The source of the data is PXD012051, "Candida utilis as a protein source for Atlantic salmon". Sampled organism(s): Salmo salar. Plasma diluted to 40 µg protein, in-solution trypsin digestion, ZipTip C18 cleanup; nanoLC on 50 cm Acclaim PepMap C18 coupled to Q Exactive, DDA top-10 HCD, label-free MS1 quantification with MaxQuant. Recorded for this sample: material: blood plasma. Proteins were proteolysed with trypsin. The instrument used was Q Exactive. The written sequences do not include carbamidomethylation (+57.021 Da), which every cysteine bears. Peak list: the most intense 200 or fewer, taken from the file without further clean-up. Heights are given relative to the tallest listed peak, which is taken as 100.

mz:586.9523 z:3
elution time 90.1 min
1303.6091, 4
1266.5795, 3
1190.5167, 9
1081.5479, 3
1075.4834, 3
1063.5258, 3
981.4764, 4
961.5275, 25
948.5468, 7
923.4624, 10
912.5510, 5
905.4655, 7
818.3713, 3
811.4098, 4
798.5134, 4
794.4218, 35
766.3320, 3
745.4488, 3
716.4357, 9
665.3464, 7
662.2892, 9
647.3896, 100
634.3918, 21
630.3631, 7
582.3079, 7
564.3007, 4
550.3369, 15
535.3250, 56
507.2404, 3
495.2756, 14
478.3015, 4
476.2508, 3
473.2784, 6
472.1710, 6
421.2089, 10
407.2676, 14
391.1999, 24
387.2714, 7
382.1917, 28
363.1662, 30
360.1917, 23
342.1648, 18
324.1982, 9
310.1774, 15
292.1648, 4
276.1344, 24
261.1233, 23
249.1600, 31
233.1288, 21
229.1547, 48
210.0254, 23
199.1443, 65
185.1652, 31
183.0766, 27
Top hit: AQYISDGTECVGAFLK
P(correct): 99%
Other possibilities: none in contention
Monoisotopic mass: 1757.8294 Da
Precursor mass error: +3.2 ppm
Matched intensity: 27%
From protein: LOW QUALITY PROTEIN: complement C3 (LOC106586139, A0A1S3PMF1)
Protein positions: 700-715
Organism: Salmo salar
Observed mass: 1757.835 Da
Annotation:
| m/z | ion |
|---|---|
| 407.2676 | y3 |
| 478.3015 | y4 |
| 535.3250 | y5 |
| 634.3918 | y6 |
| 794.4218 | y7 |
| 923.4624 | y8 |
| 363.1662 | b3 |
| 476.2508 | b4 |
| 905.4655 | y8-H2O |
| 1063.5258 | y10-H2O |
| 1266.5795 | y12-NH3 |
| 183.0766 | b2-NH3 |
| 818.3713 | b8-H2O |
| 276.1344 | int GAF |